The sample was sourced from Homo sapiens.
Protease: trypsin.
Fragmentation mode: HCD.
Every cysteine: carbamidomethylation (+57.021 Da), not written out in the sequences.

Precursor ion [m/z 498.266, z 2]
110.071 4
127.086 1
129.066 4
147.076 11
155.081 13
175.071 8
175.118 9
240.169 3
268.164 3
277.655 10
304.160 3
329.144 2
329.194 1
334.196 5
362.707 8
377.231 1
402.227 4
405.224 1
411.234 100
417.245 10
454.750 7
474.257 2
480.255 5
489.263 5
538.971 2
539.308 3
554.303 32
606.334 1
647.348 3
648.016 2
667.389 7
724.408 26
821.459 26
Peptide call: SSPGIHLER
Estimated confidence: 99%
Chemical formula: C42H70N14O14; Intensity explained: 93%; Bond coverage: 8 of 8; Protein match: Mediator of DNA damage checkpoint protein 1 (MDC1, Q14676); Residues: 504-512; Protein's organism: Homo sapiens
Fragment matches: {"110.071": "imm(H)", "127.086": "internal-PG-CO", "147.076": "a2", "155.081": "internal-PG", "175.071": "b2", "175.118": "y1", "268.164": "internal-PGI", "277.655": "y4 2+", "304.160": "y2", "329.144": "b4", "334.196": "y5 2+", "362.707": "y6 2+", "402.227": "y7-H2O 2+", "405.224": "internal-PGIH", "411.234": "y7 2+", "417.245": "y3", "454.750": "y8 2+", "489.263": "precursor-H2O 2+", "554.303": "y4", "647.348": "internal-PGIHLE", "667.389": "y5", "724.408": "y6", "821.459": "y7"}